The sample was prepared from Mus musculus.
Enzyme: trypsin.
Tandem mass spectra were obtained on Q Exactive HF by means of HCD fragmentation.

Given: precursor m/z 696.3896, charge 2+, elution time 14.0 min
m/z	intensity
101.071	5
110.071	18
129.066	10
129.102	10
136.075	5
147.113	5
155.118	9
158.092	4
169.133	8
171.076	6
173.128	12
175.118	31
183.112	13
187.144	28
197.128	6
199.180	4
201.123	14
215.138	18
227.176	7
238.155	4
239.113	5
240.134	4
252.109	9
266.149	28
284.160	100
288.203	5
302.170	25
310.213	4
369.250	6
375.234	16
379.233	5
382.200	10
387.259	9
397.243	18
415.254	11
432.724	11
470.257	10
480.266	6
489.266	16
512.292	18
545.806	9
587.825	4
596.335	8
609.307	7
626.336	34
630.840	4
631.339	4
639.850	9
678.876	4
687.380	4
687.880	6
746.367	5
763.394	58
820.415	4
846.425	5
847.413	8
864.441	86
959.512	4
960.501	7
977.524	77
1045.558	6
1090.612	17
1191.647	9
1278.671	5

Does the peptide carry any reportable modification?
Nope.

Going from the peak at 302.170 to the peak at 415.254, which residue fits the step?
They sit 113.084 apart, and that matches leucine or isoleucine (L/I) (residue mass 113.084).

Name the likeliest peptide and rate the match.
LSTILTHNHSLR
Conf.: confident, 99%

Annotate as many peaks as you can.
175.118: y1, 288.203: y2, 375.234: y3, 512.292: y4, 626.336: y5, 763.394: y6, 382.200: y6^2+, 864.441: y7, 432.724: y7^2+, 977.524: y8, 489.266: y8^2+, 1090.612: y9, 545.806: y9^2+, 1191.647: y10, 596.335: y10^2+, 639.850: y11^2+, 201.123: b2, 302.170: b3, 415.254: b4, 158.092: y1-NH3, 609.307: y5-NH3, 746.367: y6-NH3, 846.425: y7-H2O, 847.413: y7-NH3, 959.512: y8-H2O, 960.501: y8-NH3, 480.266: y8-H2O^2+, 630.840: y11-H2O^2+, 631.339: y11-NH3^2+, 183.112: b2-H2O, 284.160: b3-H2O, 397.243: b4-H2O, 173.128: a2, 387.259: a4, 687.380: precursor-H2O^2+, 687.880: precursor-NH3^2+, 187.144: internal TI-CO, 197.128: internal TI-H2O, 199.180: internal IL-CO, 215.138: internal TI, 227.176: internal IL, 239.113: internal TH, 252.109: internal HN, 110.071: immonium H

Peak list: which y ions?
y1, y2, y3, y4, y5, y6, y7, y8, y9, y10 and y11.